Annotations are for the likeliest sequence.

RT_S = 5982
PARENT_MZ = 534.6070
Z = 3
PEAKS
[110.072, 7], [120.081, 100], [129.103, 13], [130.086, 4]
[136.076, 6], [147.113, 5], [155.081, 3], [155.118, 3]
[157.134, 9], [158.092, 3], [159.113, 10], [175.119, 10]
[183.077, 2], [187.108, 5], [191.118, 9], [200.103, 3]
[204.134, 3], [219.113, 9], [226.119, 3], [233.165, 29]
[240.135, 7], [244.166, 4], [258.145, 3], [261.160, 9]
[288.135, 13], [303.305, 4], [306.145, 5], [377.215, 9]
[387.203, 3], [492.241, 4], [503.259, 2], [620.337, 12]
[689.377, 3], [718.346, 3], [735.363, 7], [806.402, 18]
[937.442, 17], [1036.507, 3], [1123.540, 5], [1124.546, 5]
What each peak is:
F immonium 120.081
y1-NH3 158.092
int(SV-CO) 159.113
y1 175.119
int(SV) 187.108
int(FA-CO) 191.118
int(FA) 219.113
a2 233.165
int(ASV-H2O) 240.135
int(ASV) 258.145
b2 261.160
int(FAS-H2O) 288.135
int(FAS) 306.145
y3 377.215
y4 492.241
y5 620.337
y6 735.363
y7 806.402
y8 937.442
y9 1036.507
y10 1123.540
y10+i 1124.546
Proposed sequence: FLFASVMADKDTTR, 0.99
Calculated monoisotopic mass: 1600.7919 Da; Matched intensity: 78%; Bond coverage: 10 of 13; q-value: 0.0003; Protein: Sortilin (Sort1, Q6PHU5); Precursor neutral mass: 1600.799 Da; Stretches of unproven order: F1-L2, F3-A4

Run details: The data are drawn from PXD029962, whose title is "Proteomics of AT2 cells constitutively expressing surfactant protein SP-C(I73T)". The sample analysed here came from Mus musculus. Sample conditions: strain: C57BL/6J; material: isolated lung alveolar type 2 cells; genotype: Sftpc I73T knock-in (I73T/CreERT). enzyme=trypsin. Instrument and fragmentation method: Q Exactive HF, HCD.